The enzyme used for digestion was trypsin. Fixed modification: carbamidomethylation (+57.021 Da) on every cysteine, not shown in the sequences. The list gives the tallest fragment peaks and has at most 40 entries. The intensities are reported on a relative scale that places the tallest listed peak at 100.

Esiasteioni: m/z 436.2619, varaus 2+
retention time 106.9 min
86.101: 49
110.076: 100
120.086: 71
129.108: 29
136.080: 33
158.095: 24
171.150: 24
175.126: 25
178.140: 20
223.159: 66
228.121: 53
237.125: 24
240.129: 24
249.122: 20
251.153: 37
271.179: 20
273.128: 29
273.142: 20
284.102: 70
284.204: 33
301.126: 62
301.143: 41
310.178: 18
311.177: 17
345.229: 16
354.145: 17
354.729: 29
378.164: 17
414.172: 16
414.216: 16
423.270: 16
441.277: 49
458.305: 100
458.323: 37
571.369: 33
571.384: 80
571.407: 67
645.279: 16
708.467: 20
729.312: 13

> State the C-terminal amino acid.
Arginine, R.

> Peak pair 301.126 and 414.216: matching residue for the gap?
The spacing of 113.090 matches leucine or isoleucine (L/I), whose residue mass is 113.084.

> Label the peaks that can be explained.
345.229 = y3, 458.305 = y4, 571.384 = y5, 354.729 = y6(2+), 301.126 = b2, 414.216 = b3, 158.095 = y1-NH3, 271.179 = y2-NH3, 441.277 = y4-NH3

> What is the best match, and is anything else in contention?
YHILGLR (95%)